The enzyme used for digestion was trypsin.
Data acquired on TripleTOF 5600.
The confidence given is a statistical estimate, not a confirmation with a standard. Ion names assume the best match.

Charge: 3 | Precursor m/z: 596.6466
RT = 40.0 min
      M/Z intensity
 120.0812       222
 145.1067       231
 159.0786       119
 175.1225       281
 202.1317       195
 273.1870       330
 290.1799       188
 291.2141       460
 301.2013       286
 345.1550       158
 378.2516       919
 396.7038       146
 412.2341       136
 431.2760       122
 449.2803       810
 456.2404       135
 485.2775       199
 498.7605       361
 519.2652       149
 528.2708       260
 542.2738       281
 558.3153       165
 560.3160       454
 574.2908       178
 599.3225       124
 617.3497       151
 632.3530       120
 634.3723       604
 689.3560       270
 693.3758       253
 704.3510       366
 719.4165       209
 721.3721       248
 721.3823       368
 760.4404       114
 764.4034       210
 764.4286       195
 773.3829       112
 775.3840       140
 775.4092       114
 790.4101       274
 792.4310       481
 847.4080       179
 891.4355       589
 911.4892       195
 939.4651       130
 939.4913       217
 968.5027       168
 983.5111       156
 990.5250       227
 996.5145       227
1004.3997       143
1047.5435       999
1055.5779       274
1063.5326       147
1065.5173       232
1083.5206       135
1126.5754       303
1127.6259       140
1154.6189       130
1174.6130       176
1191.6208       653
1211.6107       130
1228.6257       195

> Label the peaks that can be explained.
m/z 291.2141: y1 +K[iTRAQ4plex]
m/z 378.2516: y2 +S
m/z 449.2803: y3 +A
m/z 634.3723: y5 +GQ
m/z 792.4310: y7 +SA
m/z 721.3721: b4
m/z 396.7038: b5++ +A
m/z 939.4913: b6 +F
m/z 996.5145: b7 +G
m/z 498.7605: b7++
m/z 1083.5206: b8 +S
m/z 542.2738: b8++
m/z 1211.6107: b10 +AG
m/z 431.2760: y3-H2O
m/z 560.3160: y4-NH3
m/z 617.3497: y5-NH3
m/z 775.4092: y7-NH3
m/z 704.3510: b4-NH3
m/z 775.3840: b5-NH3
m/z 1065.5173: b8-H2O
m/z 911.4892: a6
m/z 159.0786: internal SA
m/z 120.0812: Imm-F

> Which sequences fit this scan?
{"[iTRAQ4plex]-QRYEAFGSAGQASK[iTRAQ4plex]": "firm"}

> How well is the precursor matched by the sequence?
Error in ppm: -1.5 (calculated m/z 596.6475).

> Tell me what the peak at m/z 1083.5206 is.
That peak, m/z 1083.5206, is b8: the first 8 residues (QRYEAFGS), charge 1+.

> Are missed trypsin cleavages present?
Cleavage was missed after R2, for a total of 1.

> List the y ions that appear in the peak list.
y1, y2, y3, y5 and y7.